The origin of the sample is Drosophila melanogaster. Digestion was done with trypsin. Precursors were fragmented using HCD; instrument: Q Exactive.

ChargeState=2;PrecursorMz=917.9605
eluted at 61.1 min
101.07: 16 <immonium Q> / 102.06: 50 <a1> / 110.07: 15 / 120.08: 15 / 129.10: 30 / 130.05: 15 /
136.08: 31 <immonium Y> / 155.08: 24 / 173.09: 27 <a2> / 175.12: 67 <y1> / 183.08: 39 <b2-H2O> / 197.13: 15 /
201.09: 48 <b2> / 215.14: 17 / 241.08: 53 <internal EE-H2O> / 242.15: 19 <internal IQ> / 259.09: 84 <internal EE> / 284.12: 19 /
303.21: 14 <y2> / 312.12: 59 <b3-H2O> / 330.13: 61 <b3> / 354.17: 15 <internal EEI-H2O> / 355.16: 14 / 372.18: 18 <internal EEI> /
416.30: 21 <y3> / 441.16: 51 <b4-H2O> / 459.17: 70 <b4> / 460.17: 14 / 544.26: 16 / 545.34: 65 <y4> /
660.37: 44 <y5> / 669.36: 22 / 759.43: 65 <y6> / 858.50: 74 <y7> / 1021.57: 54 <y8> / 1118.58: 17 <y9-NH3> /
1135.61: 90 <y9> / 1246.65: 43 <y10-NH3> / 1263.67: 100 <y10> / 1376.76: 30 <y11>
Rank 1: EAEEIQNYVVDELKR
Confidence: 99%
Elemental formula: C79H127N21O29; Calculated monoisotopic mass: 1833.9109 Da; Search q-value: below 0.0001; Protein match: Cyclic GMP-AMP synthase-like protein (CG7194, Q9VSH0); Taxon: Drosophila melanogaster; Observed mass: 1833.906 Da; Order not shown by the fragments: E1-A2